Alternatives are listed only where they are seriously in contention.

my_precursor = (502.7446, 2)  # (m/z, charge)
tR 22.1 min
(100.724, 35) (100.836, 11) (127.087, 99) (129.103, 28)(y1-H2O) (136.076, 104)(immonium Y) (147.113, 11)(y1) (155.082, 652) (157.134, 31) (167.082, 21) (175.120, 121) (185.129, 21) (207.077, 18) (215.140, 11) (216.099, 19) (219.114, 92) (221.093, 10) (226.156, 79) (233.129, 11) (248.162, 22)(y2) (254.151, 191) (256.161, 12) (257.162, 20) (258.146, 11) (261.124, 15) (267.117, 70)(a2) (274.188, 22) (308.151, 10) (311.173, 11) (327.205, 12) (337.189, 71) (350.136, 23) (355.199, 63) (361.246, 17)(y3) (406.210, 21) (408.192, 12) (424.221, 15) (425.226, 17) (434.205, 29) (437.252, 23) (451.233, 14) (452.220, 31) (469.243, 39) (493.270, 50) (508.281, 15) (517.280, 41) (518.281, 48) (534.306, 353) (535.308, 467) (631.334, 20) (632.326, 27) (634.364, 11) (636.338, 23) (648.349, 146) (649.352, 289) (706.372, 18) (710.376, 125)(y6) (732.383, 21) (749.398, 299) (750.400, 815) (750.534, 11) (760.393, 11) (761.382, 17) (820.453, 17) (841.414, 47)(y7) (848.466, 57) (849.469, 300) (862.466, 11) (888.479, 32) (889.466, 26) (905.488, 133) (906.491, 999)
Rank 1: YMGYELTK (0.90)
Modified residues: none | Molecular formula: C46H69N9O14S | Monoisotopic mass: 1003.4685 Da | Bonds covered: 5 of 7 | Protein: Uracil phosphoribosyltransferase (upp, Q6LZE9) | Residues the ladder does not order: G3-E5

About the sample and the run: Organisms in this study: Nitratidesulfovibrio vulgaris str. Hildenborough and Methanococcus maripaludis S2. Conditions of this sample: material: whole cells; medium: CCMA medium, anaerobic, 37 °C; time: stationary phase. The proteins had been digested by trypsin. The instrument in this experiment was Orbitrap Exploris 480; ions were fragmented by HCD.